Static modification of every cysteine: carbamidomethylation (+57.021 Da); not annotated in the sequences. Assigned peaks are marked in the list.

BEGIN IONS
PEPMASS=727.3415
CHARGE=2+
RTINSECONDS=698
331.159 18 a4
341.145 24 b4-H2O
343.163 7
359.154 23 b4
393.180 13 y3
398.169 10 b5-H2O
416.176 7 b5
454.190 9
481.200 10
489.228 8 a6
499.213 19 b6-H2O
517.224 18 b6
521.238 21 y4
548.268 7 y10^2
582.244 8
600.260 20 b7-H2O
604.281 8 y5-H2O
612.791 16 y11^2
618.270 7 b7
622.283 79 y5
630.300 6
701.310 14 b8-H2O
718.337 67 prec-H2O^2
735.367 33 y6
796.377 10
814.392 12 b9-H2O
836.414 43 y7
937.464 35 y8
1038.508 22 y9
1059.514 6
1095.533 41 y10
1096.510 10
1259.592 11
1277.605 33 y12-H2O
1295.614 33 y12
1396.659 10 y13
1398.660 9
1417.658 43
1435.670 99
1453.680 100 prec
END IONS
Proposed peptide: GTAEGTTTITQDMK
Confidence: 99%
Elemental formula: C58H100N16O25S; Calculated monoisotopic mass: 1452.6766 Da; Mass error: -5.6 ppm; Matched intensity: 76%; Bonds covered: 11 of 13; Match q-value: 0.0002; Taxon: Akkermansia muciniphila; Termini: one end was not made by the enzyme; Residues whose order the peaks leave open: D12-K14

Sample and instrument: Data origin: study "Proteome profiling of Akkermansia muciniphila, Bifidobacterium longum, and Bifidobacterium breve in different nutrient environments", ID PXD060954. Sampled organism(s): Akkermansia muciniphila ATCC BAA-835. Digest: trypsin. The experiment used timsTOF Pro as its mass spectrometer.